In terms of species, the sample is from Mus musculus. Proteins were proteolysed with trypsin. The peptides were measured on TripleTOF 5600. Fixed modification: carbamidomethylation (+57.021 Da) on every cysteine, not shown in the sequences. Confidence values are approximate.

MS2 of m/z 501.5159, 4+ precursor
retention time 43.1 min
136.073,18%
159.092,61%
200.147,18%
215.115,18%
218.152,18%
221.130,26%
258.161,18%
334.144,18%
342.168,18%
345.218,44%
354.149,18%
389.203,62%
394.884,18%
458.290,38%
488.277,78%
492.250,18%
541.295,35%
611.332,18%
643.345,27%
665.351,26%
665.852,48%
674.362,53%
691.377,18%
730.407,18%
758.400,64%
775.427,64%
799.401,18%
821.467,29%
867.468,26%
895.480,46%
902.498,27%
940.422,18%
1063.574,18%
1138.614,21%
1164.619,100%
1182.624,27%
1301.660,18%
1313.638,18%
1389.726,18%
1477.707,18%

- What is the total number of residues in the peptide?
  It has 17 residues.

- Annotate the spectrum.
  y2 +AK 218.152, y5 +VGN 488.277, y6 +W 674.362, b5 611.332, b6 +F 758.400, b7 +H 895.480, b9^2+ +SV 541.295, b10 +T 1182.624, b10^3+ 394.884, b11^2+ +F 665.351, b9-H2O 1063.574, b10-H2O 1164.619, b13-NH3^2+ 799.401, immonium W 159.092

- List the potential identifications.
  GRFLHFHSVTFWVGNAK
How sure: secure

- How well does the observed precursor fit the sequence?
  Using the theoretical m/z of 501.5154, one obtains an error of +1.0 ppm.

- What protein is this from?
  4-hydroxyphenylpyruvate dioxygenase (Hpd, P49429), residues 14 to 30.

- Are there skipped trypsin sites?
  missed=1; after R2.

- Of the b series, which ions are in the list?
  b5, b6, b7, b9, b10 and b11.